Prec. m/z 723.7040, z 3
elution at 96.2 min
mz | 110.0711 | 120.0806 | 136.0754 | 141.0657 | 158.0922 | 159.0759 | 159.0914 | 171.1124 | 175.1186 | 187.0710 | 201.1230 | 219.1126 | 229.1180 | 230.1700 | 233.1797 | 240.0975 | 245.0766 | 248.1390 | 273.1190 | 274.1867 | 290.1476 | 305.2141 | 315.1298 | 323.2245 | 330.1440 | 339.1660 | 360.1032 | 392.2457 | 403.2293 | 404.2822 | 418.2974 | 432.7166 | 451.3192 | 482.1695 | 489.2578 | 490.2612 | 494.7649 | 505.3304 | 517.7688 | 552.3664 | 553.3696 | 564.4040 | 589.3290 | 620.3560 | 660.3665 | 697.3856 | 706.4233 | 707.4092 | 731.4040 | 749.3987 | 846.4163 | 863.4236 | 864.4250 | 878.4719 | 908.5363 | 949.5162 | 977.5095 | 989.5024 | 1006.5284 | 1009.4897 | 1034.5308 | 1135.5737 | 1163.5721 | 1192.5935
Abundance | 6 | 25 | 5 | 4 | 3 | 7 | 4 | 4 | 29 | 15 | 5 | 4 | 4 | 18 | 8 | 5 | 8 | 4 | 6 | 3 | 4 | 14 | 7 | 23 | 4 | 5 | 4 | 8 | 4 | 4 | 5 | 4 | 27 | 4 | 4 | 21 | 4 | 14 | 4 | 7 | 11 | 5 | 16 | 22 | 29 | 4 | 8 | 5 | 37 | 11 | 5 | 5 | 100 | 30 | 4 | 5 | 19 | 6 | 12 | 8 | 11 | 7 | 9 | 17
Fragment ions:
  175.1186 y(1)
  290.1476 y(2)
  403.2293 y(3)
  490.2612 y(4)
  589.3290 y(5)
  660.3665 y(6)
  731.4040 y(7)
  878.4719 y(8)
  1006.5284 y(9)
  1135.5737 y(10)
  1192.5935 y(11)
  392.2457 b(1)
  505.3304 b(2)
  620.3560 b(3)
  749.3987 b(4)
  864.4250 b(5)
  977.5095 b(6)
  1034.5308 b(7)
  1163.5721 b(8)
  158.0922 y(1)-NH3
  273.1190 y(2)-NH3
  989.5024 y(9)-NH3
  494.7649 y(9)-H2O^2+
  846.4163 b(5)-H2O
  949.5162 a(6)
  159.0759 internal GE-CO
  171.1124 internal IG
  187.0710 internal GE
  201.1230 internal SL
  219.1126 internal FA
  229.1180 internal ID
  245.0766 internal DE
  315.1298 internal GEQ
  360.1032 internal DED
  120.0806 imm F
  305.2141 tag ion
First choice: (tmtpro)-SIDEDIGEQFAAVSLDR
Estimated probability: 0.99
PTMs: a TMTpro tag on the N-terminus
Formula: C87[13C]7H150N22[15N]2O34
Monoisotopic mass: 2168.0922 Da
Error: -0.9 ppm
Cleavages seen: 16 of 16
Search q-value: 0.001
Precursor neutral mass: 2168.090 Da
Order not fixed by the main ion series: none

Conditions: Sample source (organism): Homo sapiens. The protease here was trypsin. These are HCD spectra acquired on Orbitrap Exploris 480.